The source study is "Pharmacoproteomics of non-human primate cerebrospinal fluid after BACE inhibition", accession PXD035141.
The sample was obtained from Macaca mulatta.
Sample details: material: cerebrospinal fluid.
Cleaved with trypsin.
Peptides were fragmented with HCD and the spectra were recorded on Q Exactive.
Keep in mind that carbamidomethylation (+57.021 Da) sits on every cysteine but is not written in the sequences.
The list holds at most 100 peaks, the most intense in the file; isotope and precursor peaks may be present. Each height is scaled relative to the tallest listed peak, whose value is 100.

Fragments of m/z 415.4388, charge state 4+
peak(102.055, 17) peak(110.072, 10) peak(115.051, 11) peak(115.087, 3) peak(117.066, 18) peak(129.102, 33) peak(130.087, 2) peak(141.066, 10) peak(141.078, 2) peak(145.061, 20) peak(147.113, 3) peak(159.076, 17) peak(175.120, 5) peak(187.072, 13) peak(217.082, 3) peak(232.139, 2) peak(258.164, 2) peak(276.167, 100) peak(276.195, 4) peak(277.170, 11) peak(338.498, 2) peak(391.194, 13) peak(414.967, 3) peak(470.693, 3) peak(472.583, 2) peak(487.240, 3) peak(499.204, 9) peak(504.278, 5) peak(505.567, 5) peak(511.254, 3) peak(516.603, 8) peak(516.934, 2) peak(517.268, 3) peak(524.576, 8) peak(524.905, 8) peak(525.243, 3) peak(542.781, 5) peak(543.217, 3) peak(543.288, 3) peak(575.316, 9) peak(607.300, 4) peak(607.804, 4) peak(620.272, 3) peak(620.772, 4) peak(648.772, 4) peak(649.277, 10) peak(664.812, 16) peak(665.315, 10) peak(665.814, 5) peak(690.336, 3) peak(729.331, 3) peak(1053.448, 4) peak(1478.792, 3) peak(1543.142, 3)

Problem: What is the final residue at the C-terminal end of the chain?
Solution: Residue: arginine (R).

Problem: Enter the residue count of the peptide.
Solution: The peptide has 15 residues.

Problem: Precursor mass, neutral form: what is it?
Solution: By the relation M = (m/z − 1.00728) × 4, M is 1657.726 Da.

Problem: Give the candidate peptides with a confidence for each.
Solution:
#1 SGGEDETRHDALDTR | 99%

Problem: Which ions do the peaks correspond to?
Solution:
- imm E, 102.06
- imm H, 110.07
- int. GG, 115.05
- a2, 117.07
- b2, 145.06
- int. GE-CO, 159.08
- y1, 175.12
- int. GE, 187.07
- int. DT, 217.08
- y2, 276.17
- y2 isotope, 277.17
- y3, 391.19
- y4, 504.28
- y13+++, 505.57
- y14+++, 524.58
- y9++, 542.78
- y5, 575.32
- y10++, 607.30
- y10++ isotope, 607.80
- y11++, 664.81
- y11++ isotope, 665.32
- y11++ 2nd isotope, 665.81
- y6, 690.34
- y12++, 729.33

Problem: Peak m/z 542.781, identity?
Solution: m/z 542.781: y9++, the last 9 residues (TRHDALDTR), charge 2+.

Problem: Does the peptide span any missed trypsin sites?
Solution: Missed after R8; count 1.

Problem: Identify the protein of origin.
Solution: ADAM metallopeptidase domain 22 (ADAM22, F7GSM9), residues 59 to 73 (shared; other genes: 1).